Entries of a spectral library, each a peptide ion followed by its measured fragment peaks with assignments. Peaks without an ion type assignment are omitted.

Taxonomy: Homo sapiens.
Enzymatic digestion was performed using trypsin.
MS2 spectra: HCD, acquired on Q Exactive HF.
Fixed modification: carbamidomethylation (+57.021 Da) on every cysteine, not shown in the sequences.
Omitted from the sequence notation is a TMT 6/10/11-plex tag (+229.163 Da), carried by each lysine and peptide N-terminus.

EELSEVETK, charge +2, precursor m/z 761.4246
230.170 999 whole tag
331.217 129 a1
359.212 239 b1
376.275 327 y1
460.260 168 a2
477.323 244 y2
488.255 404 b2
573.345 70 a3
601.339 154 b3
606.365 142 y3
670.361 45 b4-H2O
688.370 164 b4
705.433 120 y4
752.418 31 prec-H2O 2+
789.418 104 a5
799.402 53 b5-H2O
817.413 327 b5
834.475 41 y5
888.487 53 a6
916.482 141 b6
921.507 155 y6
1034.592 64 y7
1045.523 131 b7
1146.567 27 b8
1163.635 54 y8
P(correct): 99%

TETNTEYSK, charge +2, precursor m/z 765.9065
136.076 35 immonium Y
230.170 999 whole tag
303.223 108 a1
331.217 224 b1
376.276 206 y1
432.265 107 a2
442.250 26 b2-H2O
460.260 266 b2
463.307 242 y2
533.313 53 a3
543.297 28 b3-H2O
561.308 96 b3
626.371 236 y3
647.356 35 a4
675.351 157 b4
748.403 75 a5
755.413 99 y4
756.901 37 prec-H2O 2+
757.397 55 prec-NH3 2+
758.387 46 b5-H2O
776.398 117 b5
856.461 92 y5
877.446 107 a6
887.429 49 b6-H2O
905.441 239 b6
953.478 30 y6-NH3
970.504 78 y6
1040.510 44 a7
1068.505 89 b7
1071.552 77 y7
1155.537 48 b8
1200.597 50 y8
P(correct): 99%